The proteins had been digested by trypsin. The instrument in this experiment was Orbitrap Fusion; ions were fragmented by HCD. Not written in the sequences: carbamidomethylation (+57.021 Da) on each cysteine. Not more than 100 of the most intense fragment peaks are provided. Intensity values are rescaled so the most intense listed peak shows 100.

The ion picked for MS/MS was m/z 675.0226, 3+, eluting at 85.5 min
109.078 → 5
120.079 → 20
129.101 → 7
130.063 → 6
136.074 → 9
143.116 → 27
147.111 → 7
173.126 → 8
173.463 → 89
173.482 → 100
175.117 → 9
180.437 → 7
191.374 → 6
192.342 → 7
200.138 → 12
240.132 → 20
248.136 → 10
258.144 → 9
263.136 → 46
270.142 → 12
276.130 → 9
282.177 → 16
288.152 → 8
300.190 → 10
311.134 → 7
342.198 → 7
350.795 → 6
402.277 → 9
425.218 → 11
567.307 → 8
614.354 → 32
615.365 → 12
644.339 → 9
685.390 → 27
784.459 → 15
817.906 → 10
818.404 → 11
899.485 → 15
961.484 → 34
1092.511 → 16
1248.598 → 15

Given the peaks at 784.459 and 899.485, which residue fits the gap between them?
The separation is 115.026, consistent with aspartate (D) at residue mass 115.027.

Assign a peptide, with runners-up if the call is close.
QFISSLVDSFDVAPDKVR (confidence 99%)

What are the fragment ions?
| m/z | ion |
|---|---|
| 175.12 | y1+ |
| 402.28 | y3+ |
| 614.35 | y5+ |
| 685.39 | y6+ |
| 784.46 | y7+ |
| 899.49 | y8+ |
| 1248.60 | y11+ |
| 817.91 | y15++ |
| 276.13 | b2+ |
| 248.14 | a2+ |
| 270.14 | int ISS-H2O |
| 282.18 | int SLV-H2O |
| 288.15 | int ISS |
| 300.19 | int SLV |
| 120.08 | immonium F |
| 818.40 | y15++ isotope |

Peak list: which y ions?
y1, y3, y5, y6, y7, y8, y11 and y15.